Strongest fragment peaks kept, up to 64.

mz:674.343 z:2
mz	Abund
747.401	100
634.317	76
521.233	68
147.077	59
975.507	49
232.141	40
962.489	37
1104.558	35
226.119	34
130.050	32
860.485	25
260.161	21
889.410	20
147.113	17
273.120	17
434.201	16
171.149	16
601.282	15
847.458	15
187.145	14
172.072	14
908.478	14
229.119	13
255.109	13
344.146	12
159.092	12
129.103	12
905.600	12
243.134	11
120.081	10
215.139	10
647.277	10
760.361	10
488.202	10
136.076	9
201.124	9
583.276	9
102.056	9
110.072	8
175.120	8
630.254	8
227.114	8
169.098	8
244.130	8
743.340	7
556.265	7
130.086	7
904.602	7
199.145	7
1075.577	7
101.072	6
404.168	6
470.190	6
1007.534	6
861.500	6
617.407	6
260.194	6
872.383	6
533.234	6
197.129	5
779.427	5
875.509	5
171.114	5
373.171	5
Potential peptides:
- GSVEDILLSSDGR | almost certain
Chemical formula: C55H94N16O23
Theoretical neutral mass: 1346.6678 Da
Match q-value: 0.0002
Protein match: Flagellar attachment zone protein 1 conserved domain-containing protein (1F7.250, Q586D0)
Protein's organism: Trypanosoma brucei
Neutral mass: 1346.671 Da
Order not shown by the fragments: G1-V3, S10-D11
Identified fragments: y7 = 747.401 | y6 = 634.317 | y5 = 521.233 | y9 = 975.507 | y2 = 232.141 | y10 = 1104.558 | b3-H2O = 226.119 | y8 = 860.485 | y4 = 434.201 | b6 = 601.282 | internal-VE = 229.119 | internal-VED = 344.146 | b5 = 488.202 | internal-LS = 201.124 | b6-H2O = 583.276 | E immonium = 102.056 | y1 = 175.120 | b3 = 244.130 | b5-H2O = 470.190 | b4 = 373.171

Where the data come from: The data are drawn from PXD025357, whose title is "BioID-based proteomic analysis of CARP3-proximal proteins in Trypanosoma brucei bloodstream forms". The sample was obtained from Trypanosoma brucei. The sample: material: cells; time: bloodstream form. The digestion used trypsin. MS used: Q Exactive. The peak lists were processed by MaxQuant, which moves fragments of known charge to their 1+ m/z.